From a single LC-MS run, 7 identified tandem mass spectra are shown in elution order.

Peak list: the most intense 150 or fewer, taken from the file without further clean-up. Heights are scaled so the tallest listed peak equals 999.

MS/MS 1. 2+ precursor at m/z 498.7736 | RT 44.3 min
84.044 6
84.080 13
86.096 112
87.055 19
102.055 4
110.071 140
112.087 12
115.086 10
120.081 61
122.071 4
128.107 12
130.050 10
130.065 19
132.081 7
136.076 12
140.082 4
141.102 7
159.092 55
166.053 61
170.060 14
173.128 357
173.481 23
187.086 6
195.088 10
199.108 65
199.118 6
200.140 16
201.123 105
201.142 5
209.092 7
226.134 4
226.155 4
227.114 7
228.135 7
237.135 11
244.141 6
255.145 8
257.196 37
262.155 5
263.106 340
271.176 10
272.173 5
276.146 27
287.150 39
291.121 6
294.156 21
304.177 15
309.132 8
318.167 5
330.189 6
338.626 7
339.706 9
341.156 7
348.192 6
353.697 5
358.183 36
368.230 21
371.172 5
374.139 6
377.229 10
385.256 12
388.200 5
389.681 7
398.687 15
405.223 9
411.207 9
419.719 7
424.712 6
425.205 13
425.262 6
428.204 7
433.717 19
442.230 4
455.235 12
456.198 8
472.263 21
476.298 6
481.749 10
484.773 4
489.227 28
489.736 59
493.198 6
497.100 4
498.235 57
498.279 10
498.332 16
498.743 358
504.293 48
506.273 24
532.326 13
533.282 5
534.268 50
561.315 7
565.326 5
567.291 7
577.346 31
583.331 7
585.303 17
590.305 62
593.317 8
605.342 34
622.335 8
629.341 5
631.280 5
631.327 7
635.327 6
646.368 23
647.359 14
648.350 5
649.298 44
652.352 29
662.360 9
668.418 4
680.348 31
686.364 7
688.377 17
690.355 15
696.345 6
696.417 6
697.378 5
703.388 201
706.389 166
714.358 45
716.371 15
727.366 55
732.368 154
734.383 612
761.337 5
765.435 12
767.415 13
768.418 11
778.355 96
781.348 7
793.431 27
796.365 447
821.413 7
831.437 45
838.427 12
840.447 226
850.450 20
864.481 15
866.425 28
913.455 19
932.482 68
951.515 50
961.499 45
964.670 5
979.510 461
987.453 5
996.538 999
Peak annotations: 86.096 -> imm. L/I | 87.055 -> imm. N | 110.071 -> imm. H | 112.087 -> imm. R-NH3 | 120.081 -> imm. F | 271.176 -> y2-NH3 | 276.146 -> b3-H2O | 294.156 -> b3 | 368.230 -> y3-NH3 | 385.256 -> y3 | 424.712 -> b8-NH3^2 | 532.326 -> y4 | 629.341 -> y5-NH3 | 646.368 -> y5 | 686.364 -> y6-NH3 | 703.388 -> y6 | 840.447 -> y7 | 996.538 -> prec
ID: GVHGNFPRL
Probability correct: 0.90
Alternative assignments: none
Chemical formula: C45H69N15O11 | Explained intensity: 27% | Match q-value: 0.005
Probably co-isolated: SLFRTEPM[Oxidation], charge 2, m/z 498.75; its peaks: 166.053 -> y1 | 201.123 -> b2 | 263.106 -> y2 | 348.192 -> b3 | 493.198 -> y4 | 504.293 -> b4 | 605.342 -> b5 | 649.298 -> y5 | 734.383 -> b6 | 796.365 -> y6 | 831.437 -> b7

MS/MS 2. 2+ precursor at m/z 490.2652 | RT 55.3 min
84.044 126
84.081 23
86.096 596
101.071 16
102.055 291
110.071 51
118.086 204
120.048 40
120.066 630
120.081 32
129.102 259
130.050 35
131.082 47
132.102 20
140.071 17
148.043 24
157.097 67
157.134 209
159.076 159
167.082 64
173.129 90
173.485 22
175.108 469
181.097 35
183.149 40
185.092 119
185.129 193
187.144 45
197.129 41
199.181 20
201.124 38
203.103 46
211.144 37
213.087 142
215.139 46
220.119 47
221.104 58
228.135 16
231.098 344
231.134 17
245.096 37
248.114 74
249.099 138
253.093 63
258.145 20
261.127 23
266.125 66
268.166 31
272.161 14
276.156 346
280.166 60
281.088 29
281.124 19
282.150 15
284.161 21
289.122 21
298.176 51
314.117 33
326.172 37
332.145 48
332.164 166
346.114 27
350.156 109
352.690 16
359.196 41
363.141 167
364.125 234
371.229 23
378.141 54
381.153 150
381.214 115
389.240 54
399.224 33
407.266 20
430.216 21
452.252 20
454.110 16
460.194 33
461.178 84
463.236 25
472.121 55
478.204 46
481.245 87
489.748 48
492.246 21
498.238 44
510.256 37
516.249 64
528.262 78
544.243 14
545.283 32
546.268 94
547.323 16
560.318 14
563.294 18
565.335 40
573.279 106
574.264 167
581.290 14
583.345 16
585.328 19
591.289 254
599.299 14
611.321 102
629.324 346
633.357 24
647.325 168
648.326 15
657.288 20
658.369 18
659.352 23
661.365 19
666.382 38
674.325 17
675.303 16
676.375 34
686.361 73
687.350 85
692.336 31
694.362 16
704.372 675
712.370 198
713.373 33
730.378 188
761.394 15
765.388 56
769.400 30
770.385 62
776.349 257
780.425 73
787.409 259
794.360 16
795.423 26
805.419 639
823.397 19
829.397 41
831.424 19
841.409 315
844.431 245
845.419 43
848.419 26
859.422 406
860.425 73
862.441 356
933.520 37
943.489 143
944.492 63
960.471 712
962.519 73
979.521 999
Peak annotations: 84.044 -> imm. Q-NH3 | 86.096 -> imm. L/I | 101.071 -> a1 | 110.071 -> imm. H | 118.086 -> y1 | 157.097 -> y2-H2O | 175.108 -> y2 | 248.114 -> b2-H2O | 249.099 -> b2-NH3 | 258.145 -> y3-H2O | 266.125 -> b2 | 272.161 -> internal LTG | 276.156 -> y3 | 326.172 -> internal DPL | 352.690 -> b6^2 | 363.141 -> b3-H2O | 364.125 -> b3-NH3 | 371.229 -> y4-H2O | 381.153 -> b3 | 389.240 -> y4 | 460.194 -> b4-H2O | 461.178 -> b4-NH3 | 478.204 -> b4 | 563.294 -> a5 | 573.279 -> b5-H2O | 574.264 -> b5-NH3 | 591.289 -> b5 | 676.375 -> a6 | 686.361 -> b6-H2O | 687.350 -> b6-NH3 | 704.372 -> b6 | 787.409 -> b7-H2O | 805.419 -> b7 | 844.431 -> b8-H2O | 845.419 -> b8-NH3 | 862.441 -> b8 | 979.521 -> prec
ID: QHDPLLTGV
Probability correct: 0.99
Alternative assignments: none
Chemical formula: C43H70N12O14 | Explained intensity: 44% | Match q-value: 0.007

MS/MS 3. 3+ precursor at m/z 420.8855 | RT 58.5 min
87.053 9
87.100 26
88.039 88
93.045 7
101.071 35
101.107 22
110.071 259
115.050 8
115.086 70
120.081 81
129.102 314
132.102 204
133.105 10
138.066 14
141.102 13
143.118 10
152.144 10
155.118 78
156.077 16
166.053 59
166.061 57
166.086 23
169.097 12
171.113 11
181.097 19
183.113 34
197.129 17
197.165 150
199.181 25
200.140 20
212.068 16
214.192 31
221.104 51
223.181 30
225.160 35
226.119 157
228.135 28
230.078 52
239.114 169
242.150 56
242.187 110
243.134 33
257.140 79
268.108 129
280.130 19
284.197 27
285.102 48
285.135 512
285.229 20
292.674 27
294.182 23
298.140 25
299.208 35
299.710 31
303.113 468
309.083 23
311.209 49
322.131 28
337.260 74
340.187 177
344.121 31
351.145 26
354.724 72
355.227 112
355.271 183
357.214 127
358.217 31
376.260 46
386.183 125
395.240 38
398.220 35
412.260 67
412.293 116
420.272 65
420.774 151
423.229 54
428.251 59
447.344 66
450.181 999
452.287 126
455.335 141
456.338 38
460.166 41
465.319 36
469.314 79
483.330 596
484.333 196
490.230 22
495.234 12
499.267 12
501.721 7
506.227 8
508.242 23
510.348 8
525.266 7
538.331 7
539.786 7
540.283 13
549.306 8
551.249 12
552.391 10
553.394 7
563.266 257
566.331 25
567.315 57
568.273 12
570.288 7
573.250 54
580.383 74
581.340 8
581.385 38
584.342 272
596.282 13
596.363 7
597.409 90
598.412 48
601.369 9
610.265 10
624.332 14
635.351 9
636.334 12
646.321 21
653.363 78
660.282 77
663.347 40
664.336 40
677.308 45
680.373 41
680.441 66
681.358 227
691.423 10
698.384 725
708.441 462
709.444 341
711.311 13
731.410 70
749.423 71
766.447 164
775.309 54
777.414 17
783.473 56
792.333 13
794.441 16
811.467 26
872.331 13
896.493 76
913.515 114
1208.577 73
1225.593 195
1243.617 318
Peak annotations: 88.039 -> imm. D | 101.107 -> a1 | 110.071 -> imm. H | 120.081 -> imm. F | 166.053 -> y1 | 214.192 -> a2 | 225.160 -> b2-NH3 | 239.114 -> y2-CH4SO | 242.187 -> b2 | 285.102 -> y2-H2O | 292.674 -> b5^2 | 303.113 -> y2 | 337.260 -> b3-H2O | 344.121 -> internal NDN | 355.271 -> b3 | 386.183 -> y3-CH4SO | 398.220 -> internal IFH | 450.181 -> y3 | 452.287 -> b4-NH3 | 469.314 -> b4 | 490.230 -> internal DNIF | 499.267 -> y4-CH4SO | 501.721 -> y8-NH3^2 | 539.786 -> b9-NH3^2 | 563.266 -> y4 | 566.331 -> b5-H2O | 567.315 -> b5-NH3 | 584.342 -> b5 | 660.282 -> y5-NH3 | 677.308 -> y5 | 680.373 -> b6-H2O | 681.358 -> b6-NH3 | 698.384 -> b6 | 775.309 -> y6-NH3 | 783.473 -> a7 | 792.333 -> y6 | 794.441 -> b7-NH3 | 811.467 -> b7
ID: KLLNDNIFHM[Oxidation]
Probability correct: 0.99
Alternative assignments: none
Chemical formula: C56H89N15O16S | Explained intensity: 40% | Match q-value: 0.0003

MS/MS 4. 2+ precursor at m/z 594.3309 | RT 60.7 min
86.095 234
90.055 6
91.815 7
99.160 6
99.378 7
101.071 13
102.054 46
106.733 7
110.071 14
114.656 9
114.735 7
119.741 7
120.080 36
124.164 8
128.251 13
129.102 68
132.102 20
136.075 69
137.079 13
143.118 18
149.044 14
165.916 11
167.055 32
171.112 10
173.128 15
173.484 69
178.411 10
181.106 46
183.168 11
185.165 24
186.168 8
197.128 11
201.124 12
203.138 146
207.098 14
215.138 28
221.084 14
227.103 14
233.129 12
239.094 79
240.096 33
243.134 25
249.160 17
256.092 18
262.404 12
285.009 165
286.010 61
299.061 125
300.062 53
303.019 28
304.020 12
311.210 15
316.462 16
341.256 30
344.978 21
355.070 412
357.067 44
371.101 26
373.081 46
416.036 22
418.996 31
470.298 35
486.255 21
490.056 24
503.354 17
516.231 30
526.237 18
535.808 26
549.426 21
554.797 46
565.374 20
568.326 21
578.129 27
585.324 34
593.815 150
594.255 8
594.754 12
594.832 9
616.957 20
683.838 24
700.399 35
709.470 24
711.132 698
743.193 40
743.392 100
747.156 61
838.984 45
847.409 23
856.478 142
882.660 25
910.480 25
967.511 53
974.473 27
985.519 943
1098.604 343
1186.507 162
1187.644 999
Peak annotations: 86.095 -> imm. L/I | 90.055 -> y1 | 102.054 -> imm. E | 203.138 -> y2 | 341.256 -> b3 | 470.298 -> b4 | 585.324 -> prec-H2O^2 | 743.392 -> b7 | 847.409 -> y8 | 856.478 -> b8 | 967.511 -> b9-H2O | 985.519 -> b9 | 1098.604 -> b10
ID: KVLEGSELELA
Probability correct: 0.99
Alternative assignments: none
Chemical formula: C52H90N12O19 | Explained intensity: 32% | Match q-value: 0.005

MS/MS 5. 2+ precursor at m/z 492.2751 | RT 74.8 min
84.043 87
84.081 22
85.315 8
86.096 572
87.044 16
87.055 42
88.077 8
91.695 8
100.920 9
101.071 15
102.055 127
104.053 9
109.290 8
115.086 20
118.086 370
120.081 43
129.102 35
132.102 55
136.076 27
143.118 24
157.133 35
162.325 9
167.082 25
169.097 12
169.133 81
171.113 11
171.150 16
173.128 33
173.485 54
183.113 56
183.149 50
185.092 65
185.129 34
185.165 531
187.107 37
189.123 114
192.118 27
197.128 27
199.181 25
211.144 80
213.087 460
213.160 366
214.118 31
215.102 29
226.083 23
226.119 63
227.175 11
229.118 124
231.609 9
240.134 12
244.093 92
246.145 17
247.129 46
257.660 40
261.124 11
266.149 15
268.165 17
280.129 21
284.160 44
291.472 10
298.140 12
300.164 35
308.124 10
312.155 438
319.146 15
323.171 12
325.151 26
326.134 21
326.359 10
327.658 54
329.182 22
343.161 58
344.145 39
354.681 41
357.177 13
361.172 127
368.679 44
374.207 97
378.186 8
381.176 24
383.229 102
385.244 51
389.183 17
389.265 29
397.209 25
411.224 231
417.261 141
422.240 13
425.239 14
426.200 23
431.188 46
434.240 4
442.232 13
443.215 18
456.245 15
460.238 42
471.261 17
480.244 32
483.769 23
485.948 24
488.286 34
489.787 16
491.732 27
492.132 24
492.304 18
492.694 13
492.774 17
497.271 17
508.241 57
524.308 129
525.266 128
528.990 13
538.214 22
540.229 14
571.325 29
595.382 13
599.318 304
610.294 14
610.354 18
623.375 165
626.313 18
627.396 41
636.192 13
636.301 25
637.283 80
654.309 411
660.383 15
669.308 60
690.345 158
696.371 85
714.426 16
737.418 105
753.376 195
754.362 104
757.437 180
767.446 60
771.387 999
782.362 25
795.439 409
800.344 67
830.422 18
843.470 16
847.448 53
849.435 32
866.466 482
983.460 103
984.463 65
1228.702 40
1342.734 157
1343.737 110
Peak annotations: 84.043 -> imm. E-H2O | 86.096 -> imm. L/I | 87.055 -> imm. N | 102.055 -> imm. E | 118.086 -> y1 | 169.133 -> internal VP-CO | 185.092 -> internal PD-CO | 185.165 -> a2 | 187.107 -> internal DV-CO | 197.128 -> internal VP | 213.087 -> internal PD | 213.160 -> b2 | 214.118 -> internal VN | 215.102 -> internal DV | 226.083 -> internal NE-H2O | 229.118 -> y2-H2O | 244.093 -> internal NE | 247.129 -> y2 | 312.155 -> internal VPD | 343.161 -> y3-H2O | 344.145 -> y3-NH3 | 361.172 -> y3 | 411.224 -> internal VPDV | 425.239 -> b4 | 442.232 -> y4-H2O | 443.215 -> y4-NH3 | 460.238 -> y4 | 524.308 -> b5 | 525.266 -> internal PDVVN | 595.382 -> a6 | 623.375 -> b6 | 654.309 -> internal PDVVNE | 737.418 -> b7 | 753.376 -> y7-H2O | 754.362 -> y7-NH3 | 771.387 -> y7 | 849.435 -> b8-NH3 | 866.466 -> b8
ID: LVPDVVNEV
Probability correct: 0.99
Alternative assignments: none
Chemical formula: C44H74N10O15 | Explained intensity: 60% | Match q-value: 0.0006
Probably co-isolated: PLYPQPVAV, charge 2, m/z 492.28; its peaks: 189.123 -> y2 | 211.144 -> b2 | 374.207 -> b3 | 385.244 -> y4 | 471.261 -> b4 | 599.318 -> b5 | 610.354 -> y6 | 696.371 -> b6 | 795.439 -> b7

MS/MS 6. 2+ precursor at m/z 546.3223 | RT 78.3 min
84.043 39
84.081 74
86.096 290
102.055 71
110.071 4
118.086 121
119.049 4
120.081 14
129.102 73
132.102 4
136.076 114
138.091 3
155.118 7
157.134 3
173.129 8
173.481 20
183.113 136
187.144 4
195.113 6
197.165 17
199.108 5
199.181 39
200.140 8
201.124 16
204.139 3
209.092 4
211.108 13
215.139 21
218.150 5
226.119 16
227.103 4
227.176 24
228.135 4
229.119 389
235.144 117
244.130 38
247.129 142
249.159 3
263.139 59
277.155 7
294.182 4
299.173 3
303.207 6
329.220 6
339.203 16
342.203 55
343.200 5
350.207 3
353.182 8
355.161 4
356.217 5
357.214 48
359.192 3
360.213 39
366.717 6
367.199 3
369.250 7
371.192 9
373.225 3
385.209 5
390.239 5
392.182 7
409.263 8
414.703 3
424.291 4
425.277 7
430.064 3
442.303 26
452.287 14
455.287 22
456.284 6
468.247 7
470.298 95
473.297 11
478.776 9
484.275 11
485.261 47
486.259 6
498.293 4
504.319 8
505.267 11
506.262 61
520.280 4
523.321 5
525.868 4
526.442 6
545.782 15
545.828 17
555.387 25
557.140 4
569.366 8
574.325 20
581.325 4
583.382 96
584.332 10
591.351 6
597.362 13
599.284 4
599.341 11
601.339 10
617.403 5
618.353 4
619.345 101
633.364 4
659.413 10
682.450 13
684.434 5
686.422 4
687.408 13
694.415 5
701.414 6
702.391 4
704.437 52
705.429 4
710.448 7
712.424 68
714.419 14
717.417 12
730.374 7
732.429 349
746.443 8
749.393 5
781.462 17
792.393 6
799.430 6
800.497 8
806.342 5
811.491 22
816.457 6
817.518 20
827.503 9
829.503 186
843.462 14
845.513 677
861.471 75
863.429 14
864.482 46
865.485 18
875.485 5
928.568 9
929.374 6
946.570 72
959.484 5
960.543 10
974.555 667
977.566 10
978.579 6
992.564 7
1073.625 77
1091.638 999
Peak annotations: 84.043 -> imm. E-H2O | 84.081 -> imm. K-NH3 | 86.096 -> imm. L/I | 102.055 -> imm. E | 118.086 -> y1 | 136.076 -> imm. Y | 199.181 -> internal LL-CO | 227.176 -> internal LL | 229.119 -> y2-H2O | 235.144 -> a2 | 244.130 -> internal KD | 247.129 -> y2 | 263.139 -> b2 | 342.203 -> y3-H2O | 343.200 -> internal VKD | 356.217 -> internal LIE | 357.214 -> internal KDL | 360.213 -> y3 | 366.717 -> b6^2 | 373.225 -> b3-H2O | 455.287 -> y4-H2O | 456.284 -> internal VKDL | 470.298 -> internal KDLL | 473.297 -> y4 | 478.776 -> b8-H2O^2 | 506.262 -> b4 | 591.351 -> a5 | 601.339 -> b5-H2O | 619.345 -> b5 | 701.414 -> y6 | 704.437 -> a6 | 714.419 -> b6-H2O | 732.429 -> b6 | 811.491 -> y7-H2O | 817.518 -> a7 | 827.503 -> b7-H2O | 829.503 -> y7 | 845.513 -> b7 | 928.568 -> y8 | 974.555 -> b8 | 1091.638 -> prec
ID: YVKDLLIEV
Probability correct: 0.99
Alternative assignments: none
Chemical formula: C52H86N10O15 | Explained intensity: 77% | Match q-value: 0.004

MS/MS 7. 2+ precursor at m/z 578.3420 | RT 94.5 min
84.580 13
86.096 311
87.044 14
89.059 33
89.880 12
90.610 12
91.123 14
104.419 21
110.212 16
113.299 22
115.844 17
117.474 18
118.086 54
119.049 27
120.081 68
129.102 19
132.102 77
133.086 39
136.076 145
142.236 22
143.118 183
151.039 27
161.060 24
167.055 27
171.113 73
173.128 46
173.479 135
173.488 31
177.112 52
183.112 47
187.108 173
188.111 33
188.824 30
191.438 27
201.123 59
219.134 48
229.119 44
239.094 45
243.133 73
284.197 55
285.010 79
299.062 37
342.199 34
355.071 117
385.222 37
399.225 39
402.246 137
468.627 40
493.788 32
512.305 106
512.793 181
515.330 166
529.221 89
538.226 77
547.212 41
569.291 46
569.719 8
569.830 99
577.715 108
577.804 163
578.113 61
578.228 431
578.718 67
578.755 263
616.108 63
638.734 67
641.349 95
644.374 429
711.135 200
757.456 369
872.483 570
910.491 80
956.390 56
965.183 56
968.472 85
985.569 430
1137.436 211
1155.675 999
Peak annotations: 86.096 -> imm. L/I | 132.102 -> y1 | 143.118 -> a2 | 171.113 -> b2 | 201.123 -> internal LD-CO | 229.119 -> internal LD | 243.133 -> internal LE | 284.197 -> b3 | 385.222 -> y3-NH3 | 399.225 -> b4 | 402.246 -> y3 | 512.305 -> b5 | 512.793 -> b9^2 | 515.330 -> y4 | 569.830 -> prec-NH3^2 | 641.349 -> b6 | 644.374 -> y5 | 757.456 -> y6 | 872.483 -> y7 | 985.569 -> y8 | 1155.675 -> prec
ID: GLLDLELNRL
Probability correct: 0.99
Alternative assignments: none
Chemical formula: C51H90N14O16 | Explained intensity: 54% | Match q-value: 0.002

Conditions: Sample species: Homo sapiens. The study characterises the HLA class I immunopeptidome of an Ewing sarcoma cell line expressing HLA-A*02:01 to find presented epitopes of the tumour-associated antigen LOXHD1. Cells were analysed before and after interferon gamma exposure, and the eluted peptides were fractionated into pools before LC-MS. Experimental condition: run type: fraction series; strain: SK-N-MC expressing HLA-A*02:01; material: cells; health: Ewing sarcoma; treatment: untreated; extract: HLA class I peptides (bb7.2 immunoprecipitation); fraction: 10. Which protease was used? None; the peptides were measured undigested. Acquired on Orbitrap Fusion.